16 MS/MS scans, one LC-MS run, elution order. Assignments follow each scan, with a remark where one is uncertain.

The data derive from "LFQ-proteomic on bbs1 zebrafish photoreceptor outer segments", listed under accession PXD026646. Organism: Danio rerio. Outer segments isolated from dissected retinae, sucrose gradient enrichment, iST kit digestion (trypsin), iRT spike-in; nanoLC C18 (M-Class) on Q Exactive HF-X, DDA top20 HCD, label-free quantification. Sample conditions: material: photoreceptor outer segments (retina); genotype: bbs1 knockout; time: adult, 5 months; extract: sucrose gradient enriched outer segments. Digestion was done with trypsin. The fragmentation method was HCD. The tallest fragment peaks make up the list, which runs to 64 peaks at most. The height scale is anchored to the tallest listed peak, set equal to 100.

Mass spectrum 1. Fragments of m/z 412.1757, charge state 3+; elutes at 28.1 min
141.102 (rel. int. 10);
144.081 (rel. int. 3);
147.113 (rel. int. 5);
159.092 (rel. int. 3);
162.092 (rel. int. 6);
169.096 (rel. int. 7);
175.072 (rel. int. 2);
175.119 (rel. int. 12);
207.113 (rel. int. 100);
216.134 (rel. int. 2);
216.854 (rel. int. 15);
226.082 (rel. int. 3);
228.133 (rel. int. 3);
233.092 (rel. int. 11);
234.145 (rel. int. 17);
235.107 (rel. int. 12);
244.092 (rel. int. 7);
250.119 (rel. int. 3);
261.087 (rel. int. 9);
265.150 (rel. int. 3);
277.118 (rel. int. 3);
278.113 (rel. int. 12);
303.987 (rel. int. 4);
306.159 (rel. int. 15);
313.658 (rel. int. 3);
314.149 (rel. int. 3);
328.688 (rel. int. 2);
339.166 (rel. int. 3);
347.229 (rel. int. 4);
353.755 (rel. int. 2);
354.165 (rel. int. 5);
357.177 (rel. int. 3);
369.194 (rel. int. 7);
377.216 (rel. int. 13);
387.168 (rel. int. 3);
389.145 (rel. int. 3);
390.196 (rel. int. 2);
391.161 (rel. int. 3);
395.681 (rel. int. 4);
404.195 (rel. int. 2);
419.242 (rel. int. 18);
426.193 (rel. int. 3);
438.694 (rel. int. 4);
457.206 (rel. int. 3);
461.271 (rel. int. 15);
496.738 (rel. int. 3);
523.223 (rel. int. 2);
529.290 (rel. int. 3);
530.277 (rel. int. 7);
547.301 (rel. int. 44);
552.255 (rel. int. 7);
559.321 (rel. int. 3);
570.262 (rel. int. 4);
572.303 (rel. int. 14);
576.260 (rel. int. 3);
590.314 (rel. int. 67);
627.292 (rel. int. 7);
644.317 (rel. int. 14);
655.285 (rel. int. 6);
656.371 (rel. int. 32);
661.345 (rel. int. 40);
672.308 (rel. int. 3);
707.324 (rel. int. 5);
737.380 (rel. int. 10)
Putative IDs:
* DGWHYGENEK (0.90)
Elemental formula: C54H71N15O19 | Theoretical neutral mass: 1233.5051 Da | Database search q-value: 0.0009 | Measured neutral mass: 1233.505 Da
Fragment ions:
147.113 → y1
159.092 → Imm-W
390.196 → y3
438.694 → y7++
523.223 → y8-NH3++
576.260 → y5

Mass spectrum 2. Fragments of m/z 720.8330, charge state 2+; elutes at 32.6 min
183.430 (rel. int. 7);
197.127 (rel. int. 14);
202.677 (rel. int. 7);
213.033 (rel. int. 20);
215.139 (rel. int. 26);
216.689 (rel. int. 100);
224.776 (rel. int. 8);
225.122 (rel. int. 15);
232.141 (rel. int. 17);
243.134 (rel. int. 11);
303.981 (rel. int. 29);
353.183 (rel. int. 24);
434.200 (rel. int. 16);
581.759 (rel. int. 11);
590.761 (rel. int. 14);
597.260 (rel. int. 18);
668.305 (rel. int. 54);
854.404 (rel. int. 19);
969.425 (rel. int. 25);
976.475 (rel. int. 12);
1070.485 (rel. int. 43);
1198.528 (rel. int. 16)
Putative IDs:
* EIQTDSVAYSDGR (0.99)
Elemental formula: C59H93N17O25 | Theoretical neutral mass: 1439.6529 Da | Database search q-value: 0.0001 | Species: Danio rerio | Measured neutral mass: 1439.651 Da
Fragment ions:
215.139 → a2
225.122 → b2-H2O
232.141 → y2
243.134 → b2
353.183 → b3-H2O
434.200 → y4
590.761 → y11-H2O++
597.260 → y5
668.305 → y6
854.404 → y8
969.425 → y9
1070.485 → y10
1198.528 → y11

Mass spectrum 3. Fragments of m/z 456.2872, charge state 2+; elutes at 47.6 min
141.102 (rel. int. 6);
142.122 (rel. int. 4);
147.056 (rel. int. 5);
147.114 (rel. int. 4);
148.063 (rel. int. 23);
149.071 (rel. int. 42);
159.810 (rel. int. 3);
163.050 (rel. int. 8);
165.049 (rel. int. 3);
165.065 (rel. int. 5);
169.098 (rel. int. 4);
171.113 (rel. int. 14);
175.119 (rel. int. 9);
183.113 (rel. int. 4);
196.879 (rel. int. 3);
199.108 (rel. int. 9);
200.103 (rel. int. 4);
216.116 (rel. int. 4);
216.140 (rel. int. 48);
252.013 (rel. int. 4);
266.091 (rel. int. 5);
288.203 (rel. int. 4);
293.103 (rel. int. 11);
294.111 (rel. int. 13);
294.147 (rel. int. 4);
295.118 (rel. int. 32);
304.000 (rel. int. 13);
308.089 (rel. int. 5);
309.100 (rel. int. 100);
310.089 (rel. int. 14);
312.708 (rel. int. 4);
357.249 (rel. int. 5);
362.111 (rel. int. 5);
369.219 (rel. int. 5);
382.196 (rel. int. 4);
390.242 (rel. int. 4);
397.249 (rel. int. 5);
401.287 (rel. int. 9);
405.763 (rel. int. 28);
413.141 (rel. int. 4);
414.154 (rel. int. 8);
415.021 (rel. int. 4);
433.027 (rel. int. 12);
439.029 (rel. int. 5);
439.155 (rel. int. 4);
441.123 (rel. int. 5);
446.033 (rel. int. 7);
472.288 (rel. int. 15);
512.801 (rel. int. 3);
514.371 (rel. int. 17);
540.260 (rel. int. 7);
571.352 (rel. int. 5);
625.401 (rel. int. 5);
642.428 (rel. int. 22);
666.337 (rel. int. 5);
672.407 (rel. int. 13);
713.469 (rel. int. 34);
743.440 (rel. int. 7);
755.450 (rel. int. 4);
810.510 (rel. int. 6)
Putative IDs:
* TPAQIIIR (0.99)
Elemental formula: C41H74N12O11 | Theoretical neutral mass: 910.5600 Da | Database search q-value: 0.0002 | Species: Danio rerio | Measured neutral mass: 910.560 Da
Fragment ions:
171.113 → a2
175.119 → y1
199.108 → b2
288.203 → y2
397.249 → y7-NH3++
401.287 → y3
405.763 → y7++
514.371 → y4
625.401 → y5-NH3
642.428 → y5
713.469 → y6

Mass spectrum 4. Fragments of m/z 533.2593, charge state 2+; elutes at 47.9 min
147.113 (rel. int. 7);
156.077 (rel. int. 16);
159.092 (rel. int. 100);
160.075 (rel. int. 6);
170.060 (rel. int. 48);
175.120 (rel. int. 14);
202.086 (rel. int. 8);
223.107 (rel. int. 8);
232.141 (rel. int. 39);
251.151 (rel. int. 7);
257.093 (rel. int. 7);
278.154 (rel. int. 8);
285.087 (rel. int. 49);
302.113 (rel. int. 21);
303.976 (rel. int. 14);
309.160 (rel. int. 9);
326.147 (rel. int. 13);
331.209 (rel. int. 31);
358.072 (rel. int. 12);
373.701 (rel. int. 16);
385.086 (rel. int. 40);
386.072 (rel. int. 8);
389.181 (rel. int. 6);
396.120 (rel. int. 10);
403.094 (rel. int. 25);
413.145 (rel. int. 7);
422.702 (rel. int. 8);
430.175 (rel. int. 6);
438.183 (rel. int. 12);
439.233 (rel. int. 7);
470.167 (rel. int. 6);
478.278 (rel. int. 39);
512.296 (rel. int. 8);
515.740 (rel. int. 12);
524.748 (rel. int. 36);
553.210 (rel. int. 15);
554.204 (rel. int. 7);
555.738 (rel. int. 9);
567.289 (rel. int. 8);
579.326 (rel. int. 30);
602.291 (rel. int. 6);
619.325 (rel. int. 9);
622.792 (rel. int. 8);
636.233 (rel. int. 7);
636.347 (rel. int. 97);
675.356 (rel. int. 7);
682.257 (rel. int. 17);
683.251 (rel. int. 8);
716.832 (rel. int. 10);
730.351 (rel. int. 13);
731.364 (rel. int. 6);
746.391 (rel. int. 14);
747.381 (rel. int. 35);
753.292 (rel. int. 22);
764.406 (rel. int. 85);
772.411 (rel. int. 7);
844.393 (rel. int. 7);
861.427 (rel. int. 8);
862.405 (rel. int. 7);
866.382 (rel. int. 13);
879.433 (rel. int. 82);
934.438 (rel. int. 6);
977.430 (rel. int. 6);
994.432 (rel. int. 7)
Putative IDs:
* WDQGTFVGR (0.99)
Elemental formula: C48H68N14O14 | Theoretical neutral mass: 1064.5039 Da | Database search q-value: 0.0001 | Species: Danio rerio | Measured neutral mass: 1064.504 Da
Fragment ions:
159.092 → Imm-W
175.120 → y1
232.141 → y2
302.113 → b2
331.209 → y3
373.701 → y7-H2O++
413.145 → b3-NH3
430.175 → b3
470.167 → b4-NH3
478.278 → y4
524.748 → prec-NH3++
579.326 → y5
619.325 → y6-NH3
636.347 → y6
746.391 → y7-H2O
747.381 → y7-NH3
764.406 → y7
861.427 → y8-H2O
862.405 → y8-NH3
879.433 → y8

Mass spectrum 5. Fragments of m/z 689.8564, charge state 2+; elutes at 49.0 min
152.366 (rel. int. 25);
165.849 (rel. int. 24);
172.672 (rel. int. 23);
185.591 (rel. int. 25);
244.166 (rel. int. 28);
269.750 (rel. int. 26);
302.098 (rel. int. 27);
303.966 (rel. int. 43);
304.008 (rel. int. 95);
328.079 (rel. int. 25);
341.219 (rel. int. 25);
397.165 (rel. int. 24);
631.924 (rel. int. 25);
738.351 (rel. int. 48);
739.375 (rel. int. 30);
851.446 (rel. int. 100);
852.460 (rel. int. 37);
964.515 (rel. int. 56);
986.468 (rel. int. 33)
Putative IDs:
* EGDLILSSSSGSVK (0.90)
Elemental formula: C57H99N15O24 | Theoretical neutral mass: 1377.6987 Da | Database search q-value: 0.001 | Species: Danio rerio | Measured neutral mass: 1377.698 Da
Fragment ions:
302.098 → b3
397.165 → b4-H2O
738.351 → y8
851.446 → y9
964.515 → y10

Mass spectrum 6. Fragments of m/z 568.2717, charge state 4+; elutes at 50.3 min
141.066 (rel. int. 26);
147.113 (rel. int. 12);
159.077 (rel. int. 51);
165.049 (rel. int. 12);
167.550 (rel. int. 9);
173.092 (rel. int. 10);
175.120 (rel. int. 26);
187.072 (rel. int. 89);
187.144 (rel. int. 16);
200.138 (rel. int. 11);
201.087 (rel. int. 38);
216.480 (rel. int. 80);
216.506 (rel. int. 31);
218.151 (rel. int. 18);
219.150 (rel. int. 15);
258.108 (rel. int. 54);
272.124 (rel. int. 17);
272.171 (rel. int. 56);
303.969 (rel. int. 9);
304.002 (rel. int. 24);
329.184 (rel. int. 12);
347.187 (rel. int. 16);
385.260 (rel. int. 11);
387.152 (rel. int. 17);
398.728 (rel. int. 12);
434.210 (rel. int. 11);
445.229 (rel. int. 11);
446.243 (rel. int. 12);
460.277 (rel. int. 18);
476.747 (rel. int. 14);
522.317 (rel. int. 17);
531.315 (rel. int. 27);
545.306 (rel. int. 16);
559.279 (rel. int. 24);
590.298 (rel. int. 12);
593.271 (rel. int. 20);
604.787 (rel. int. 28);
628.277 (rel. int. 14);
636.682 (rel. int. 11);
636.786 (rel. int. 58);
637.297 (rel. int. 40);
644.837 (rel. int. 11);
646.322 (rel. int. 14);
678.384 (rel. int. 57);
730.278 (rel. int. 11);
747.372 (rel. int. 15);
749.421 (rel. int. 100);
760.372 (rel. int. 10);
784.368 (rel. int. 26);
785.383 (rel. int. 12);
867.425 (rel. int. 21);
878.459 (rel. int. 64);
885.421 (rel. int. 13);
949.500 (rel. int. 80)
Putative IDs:
* NLHQSGFTLSGTQM(+15.99)DDHIPR (0.90)
Elemental formula: C95H148N30O33S | Theoretical neutral mass: 2269.0546 Da | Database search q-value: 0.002 | Species: Danio rerio | Measured neutral mass: 2269.058 Da
Fragment ions:
175.120 → y1
200.138 → a2
272.171 → y2
347.187 → b3-H2O
385.260 → y3
434.210 → b8-H2O++
522.317 → y4
593.271 → y10++
604.787 → y11-CH4SO++
628.277 → y11-NH3++
636.786 → y11++
637.297 → b6
784.368 → b7
867.425 → b8-H2O
885.421 → b8
Likely also present: GEAEAFALEAK (2+), giving y1 147.113, b2 187.072, y2 218.151, b3 258.108, b4 387.152, y4 460.277, y5 531.315, y6 678.384, y7 749.421, y8 878.459, y9 949.500

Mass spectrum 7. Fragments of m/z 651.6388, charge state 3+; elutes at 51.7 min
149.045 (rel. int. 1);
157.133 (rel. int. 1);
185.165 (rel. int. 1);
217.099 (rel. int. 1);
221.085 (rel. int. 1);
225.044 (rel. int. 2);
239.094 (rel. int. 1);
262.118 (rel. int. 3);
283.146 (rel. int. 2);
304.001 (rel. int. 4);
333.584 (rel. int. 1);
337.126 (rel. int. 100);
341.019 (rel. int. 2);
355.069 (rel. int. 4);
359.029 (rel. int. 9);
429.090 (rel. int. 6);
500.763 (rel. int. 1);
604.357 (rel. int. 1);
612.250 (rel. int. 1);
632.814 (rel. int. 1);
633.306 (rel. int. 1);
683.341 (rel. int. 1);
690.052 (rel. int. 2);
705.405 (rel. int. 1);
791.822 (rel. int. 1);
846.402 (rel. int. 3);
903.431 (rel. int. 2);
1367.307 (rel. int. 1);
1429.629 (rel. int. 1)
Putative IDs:
* FNYYTHSDGYTSTGVIK (0.90)
Elemental formula: C89H125N21O29 | Theoretical neutral mass: 1951.8952 Da | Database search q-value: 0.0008 | Species: Danio rerio | Measured neutral mass: 1951.895 Da
Fragment ions:
262.118 → b2
604.357 → y6
632.814 → y12++
683.341 → y13++
705.405 → y7
846.402 → y15++
903.431 → y16++

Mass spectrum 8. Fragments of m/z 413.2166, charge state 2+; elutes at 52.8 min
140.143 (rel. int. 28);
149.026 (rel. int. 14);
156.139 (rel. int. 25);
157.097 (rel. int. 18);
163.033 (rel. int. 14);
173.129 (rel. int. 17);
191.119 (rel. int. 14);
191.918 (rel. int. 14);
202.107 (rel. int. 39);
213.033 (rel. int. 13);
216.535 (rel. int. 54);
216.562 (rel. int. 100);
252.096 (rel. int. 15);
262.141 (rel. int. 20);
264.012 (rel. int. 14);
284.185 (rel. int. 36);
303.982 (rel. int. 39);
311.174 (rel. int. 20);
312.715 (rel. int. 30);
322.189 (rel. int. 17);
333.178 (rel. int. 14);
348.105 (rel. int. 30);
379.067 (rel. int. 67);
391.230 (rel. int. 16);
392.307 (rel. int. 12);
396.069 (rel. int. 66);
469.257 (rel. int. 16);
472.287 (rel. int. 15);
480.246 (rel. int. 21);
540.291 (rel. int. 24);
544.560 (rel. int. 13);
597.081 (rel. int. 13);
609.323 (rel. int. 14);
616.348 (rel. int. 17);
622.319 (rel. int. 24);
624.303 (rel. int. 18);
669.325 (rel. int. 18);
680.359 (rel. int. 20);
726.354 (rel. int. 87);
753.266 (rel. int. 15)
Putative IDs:
* VGEAFFR (0.99)
Elemental formula: C39H56N10O10 | Theoretical neutral mass: 824.4181 Da | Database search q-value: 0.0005 | Species: Danio rerio | Measured neutral mass: 824.419 Da
Fragment ions:
157.097 → b2
262.141 → y4-NH3++
322.189 → y2
469.257 → y3
540.291 → y4
669.325 → y5
726.354 → y6

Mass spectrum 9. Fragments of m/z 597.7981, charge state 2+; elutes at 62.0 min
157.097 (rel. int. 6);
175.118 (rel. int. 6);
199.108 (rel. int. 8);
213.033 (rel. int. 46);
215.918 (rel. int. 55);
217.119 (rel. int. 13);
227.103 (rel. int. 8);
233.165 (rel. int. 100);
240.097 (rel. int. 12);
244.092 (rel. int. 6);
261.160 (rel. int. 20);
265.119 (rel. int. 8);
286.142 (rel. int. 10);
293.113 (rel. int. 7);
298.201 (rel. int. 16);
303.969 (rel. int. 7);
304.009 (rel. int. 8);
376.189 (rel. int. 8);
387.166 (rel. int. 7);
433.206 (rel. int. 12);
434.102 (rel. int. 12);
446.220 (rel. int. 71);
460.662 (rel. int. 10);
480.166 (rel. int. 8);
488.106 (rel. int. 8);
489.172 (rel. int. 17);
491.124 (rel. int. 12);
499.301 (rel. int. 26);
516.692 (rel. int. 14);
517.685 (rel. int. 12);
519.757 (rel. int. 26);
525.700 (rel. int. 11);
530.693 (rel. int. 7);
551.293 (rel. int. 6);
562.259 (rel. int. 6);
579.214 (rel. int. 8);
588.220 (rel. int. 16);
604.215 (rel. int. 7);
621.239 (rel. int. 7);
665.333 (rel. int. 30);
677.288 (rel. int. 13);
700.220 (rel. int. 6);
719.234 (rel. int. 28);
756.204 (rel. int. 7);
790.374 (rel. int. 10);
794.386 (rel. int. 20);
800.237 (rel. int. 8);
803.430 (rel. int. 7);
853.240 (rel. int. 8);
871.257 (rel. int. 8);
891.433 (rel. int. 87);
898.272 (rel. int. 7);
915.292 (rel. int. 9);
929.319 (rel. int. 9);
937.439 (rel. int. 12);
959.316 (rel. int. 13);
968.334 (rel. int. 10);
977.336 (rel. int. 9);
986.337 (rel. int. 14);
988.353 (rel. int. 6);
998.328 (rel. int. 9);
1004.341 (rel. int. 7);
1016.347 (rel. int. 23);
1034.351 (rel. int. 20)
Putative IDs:
* GVFPENFTQR (0.99)
Elemental formula: C54H79N15O16 | Theoretical neutral mass: 1193.5829 Da | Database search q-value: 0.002 | Species: Danio rerio | Measured neutral mass: 1193.582 Da
Fragment ions:
157.097 → b2
175.118 → y1
446.220 → y7++
519.757 → y8++
551.293 → y4
665.333 → y5
794.386 → y6
891.433 → y7

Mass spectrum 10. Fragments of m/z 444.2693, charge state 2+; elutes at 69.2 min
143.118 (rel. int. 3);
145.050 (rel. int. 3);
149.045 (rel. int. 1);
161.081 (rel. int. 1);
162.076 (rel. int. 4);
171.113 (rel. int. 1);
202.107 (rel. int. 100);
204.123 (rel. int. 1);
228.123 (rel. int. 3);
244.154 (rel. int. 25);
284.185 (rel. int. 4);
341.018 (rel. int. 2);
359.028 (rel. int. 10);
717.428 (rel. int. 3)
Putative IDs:
* AVALLWSK (0.50)
Measured neutral mass: 886.524 Da
Fragment ions:
143.118 → a2
171.113 → b2
717.428 → y6

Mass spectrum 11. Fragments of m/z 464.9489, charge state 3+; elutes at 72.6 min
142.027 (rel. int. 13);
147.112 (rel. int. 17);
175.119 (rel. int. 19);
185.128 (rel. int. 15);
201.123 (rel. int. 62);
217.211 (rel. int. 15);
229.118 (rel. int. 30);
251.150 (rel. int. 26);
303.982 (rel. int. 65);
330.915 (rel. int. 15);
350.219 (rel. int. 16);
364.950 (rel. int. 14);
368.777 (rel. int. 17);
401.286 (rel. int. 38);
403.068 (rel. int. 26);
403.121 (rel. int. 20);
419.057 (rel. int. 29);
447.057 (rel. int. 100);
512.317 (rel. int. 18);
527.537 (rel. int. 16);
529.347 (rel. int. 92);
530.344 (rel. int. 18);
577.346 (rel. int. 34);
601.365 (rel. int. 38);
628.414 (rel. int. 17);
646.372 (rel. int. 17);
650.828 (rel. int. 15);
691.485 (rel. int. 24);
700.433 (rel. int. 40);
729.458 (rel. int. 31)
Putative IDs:
* IHVNISTVQILR (0.99)
Elemental formula: C62H109N19O17 | Theoretical neutral mass: 1391.8249 Da | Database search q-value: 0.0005 | Species: Danio rerio | Measured neutral mass: 1391.825 Da
Fragment ions:
175.119 → y1
251.150 → b2
350.219 → b3
401.286 → y3
512.317 → y4-NH3
529.347 → y4
577.346 → b5
628.414 → y5
646.372 → b6-H2O
729.458 → y6

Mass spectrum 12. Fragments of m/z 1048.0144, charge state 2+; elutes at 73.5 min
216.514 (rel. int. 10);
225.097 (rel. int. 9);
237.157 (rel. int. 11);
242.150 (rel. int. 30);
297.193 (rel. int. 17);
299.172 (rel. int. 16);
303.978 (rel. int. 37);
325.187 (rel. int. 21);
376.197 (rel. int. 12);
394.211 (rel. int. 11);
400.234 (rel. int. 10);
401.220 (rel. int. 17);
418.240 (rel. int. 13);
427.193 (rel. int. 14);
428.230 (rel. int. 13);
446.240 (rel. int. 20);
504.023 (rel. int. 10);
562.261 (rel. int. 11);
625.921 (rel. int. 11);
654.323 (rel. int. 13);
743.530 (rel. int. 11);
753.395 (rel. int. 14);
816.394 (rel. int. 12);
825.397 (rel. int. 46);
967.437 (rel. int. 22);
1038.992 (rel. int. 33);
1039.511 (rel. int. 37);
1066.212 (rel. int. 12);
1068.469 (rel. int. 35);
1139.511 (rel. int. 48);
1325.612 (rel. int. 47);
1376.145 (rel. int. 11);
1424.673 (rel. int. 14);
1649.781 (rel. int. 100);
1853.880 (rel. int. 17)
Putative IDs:
* QLGFPGAVSVATGGQYGEGSGR (0.90)
Elemental formula: C90H139N27O31 | Theoretical neutral mass: 2094.0130 Da | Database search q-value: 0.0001 | Species: Danio rerio | Measured neutral mass: 2094.014 Da
Fragment ions:
242.150 → b2
299.172 → b3
325.187 → internal PGAV
376.197 → y4
428.230 → b4-H2O
446.240 → b4
562.261 → y6
654.323 → b7-NH3
753.395 → b8-NH3
816.394 → y18-H2O++
825.397 → y18++
967.437 → y10
1039.511 → prec-NH3++
1068.469 → y11
1139.511 → y12
1325.612 → y14
1424.673 → y15
1649.781 → y18
1853.880 → y20

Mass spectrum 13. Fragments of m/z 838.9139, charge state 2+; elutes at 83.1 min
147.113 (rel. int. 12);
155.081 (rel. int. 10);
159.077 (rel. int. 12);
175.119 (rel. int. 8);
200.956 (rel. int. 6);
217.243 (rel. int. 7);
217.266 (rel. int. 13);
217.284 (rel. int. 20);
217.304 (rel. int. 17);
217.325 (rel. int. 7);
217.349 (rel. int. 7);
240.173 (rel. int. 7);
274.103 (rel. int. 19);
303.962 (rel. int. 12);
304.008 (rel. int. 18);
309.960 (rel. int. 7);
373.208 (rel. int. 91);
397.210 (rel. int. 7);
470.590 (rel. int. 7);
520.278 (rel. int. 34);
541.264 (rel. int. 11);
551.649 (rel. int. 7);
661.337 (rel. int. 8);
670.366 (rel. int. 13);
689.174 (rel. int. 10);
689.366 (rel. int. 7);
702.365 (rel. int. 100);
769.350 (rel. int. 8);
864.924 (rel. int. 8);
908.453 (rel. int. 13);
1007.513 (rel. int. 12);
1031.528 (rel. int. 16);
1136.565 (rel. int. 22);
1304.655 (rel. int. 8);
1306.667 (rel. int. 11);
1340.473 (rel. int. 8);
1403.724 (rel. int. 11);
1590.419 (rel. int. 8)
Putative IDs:
* SADPGLEVM(+15.99)QLFPEK (0.99)
Elemental formula: C74H117N17O25S | Theoretical neutral mass: 1675.8127 Da | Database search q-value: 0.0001 | Species: Danio rerio | Measured neutral mass: 1675.813 Da
Fragment ions:
147.113 → y1
155.081 → internal PG
159.077 → b2
274.103 → b3
373.208 → y3
397.210 → internal PGLE
520.278 → y4
541.264 → b6
670.366 → y12-CH4SO++
702.365 → y12++
908.453 → y7
1007.513 → y8
1136.565 → y9
1306.667 → y11
1403.724 → y12

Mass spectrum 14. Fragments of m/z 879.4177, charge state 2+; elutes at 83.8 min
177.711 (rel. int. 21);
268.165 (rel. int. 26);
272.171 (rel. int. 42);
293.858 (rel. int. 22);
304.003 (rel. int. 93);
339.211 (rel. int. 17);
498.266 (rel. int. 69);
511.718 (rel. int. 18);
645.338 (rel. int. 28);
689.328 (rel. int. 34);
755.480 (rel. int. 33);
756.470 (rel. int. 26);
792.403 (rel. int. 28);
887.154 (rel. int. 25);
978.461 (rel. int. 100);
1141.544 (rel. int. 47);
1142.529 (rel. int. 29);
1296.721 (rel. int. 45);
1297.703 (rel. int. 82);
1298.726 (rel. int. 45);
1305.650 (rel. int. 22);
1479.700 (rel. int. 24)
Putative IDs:
* IFNNQYGEFFPEPR (0.90)
Elemental formula: C83H112N20O23 | Theoretical neutral mass: 1756.8209 Da | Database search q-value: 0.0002 | Species: Danio rerio | Measured neutral mass: 1756.821 Da
Fragment ions:
272.171 → y2
498.266 → y4
645.338 → y5
792.403 → y6
978.461 → y8
1141.544 → y9

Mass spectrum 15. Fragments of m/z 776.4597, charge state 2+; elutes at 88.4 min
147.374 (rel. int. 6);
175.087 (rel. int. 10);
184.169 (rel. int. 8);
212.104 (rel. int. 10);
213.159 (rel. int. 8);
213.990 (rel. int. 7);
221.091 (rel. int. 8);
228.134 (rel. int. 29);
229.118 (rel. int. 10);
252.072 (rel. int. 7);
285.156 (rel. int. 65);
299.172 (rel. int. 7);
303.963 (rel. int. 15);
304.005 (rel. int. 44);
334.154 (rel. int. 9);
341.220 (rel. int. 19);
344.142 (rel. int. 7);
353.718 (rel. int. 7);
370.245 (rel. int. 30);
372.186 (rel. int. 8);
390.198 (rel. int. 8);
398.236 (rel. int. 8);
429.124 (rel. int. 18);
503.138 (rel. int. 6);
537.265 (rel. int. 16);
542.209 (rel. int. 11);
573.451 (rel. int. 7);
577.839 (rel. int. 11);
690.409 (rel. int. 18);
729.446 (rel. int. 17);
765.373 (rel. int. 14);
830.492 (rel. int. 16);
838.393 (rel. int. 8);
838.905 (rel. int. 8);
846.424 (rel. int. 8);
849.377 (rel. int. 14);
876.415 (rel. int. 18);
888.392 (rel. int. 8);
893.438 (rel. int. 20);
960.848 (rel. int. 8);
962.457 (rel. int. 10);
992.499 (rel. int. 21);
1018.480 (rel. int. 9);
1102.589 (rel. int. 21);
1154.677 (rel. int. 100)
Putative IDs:
* VQGLPNITPLVSSVK (0.90)
Elemental formula: C70H122N18O21 | Theoretical neutral mass: 1550.9032 Da | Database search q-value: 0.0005 | Species: Danio rerio | Measured neutral mass: 1550.905 Da
Fragment ions:
228.134 → b2
285.156 → b3
299.172 → internal QGL
370.245 → a4
398.236 → b4
577.839 → y11++
729.446 → y7
830.492 → y8
1154.677 → y11

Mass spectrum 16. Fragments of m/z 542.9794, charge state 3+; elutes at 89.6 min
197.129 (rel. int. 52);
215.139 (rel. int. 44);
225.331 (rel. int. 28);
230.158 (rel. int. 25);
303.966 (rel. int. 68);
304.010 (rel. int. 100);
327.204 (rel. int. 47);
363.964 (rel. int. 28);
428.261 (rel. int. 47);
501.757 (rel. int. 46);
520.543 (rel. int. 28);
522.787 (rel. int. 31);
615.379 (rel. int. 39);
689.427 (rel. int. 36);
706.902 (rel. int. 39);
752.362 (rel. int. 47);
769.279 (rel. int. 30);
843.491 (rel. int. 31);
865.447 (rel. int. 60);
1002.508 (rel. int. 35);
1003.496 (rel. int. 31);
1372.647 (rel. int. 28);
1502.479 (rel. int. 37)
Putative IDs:
* LTLVVVHIYEDGIR (0.90)
Elemental formula: C75H123N19O21 | Theoretical neutral mass: 1625.9141 Da | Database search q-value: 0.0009 | Species: Danio rerio | Measured neutral mass: 1625.916 Da
Fragment ions:
197.129 → b2-H2O
215.139 → b2
501.757 → y8++
706.902 → y12++
752.362 → y6
865.447 → y7
1002.508 → y8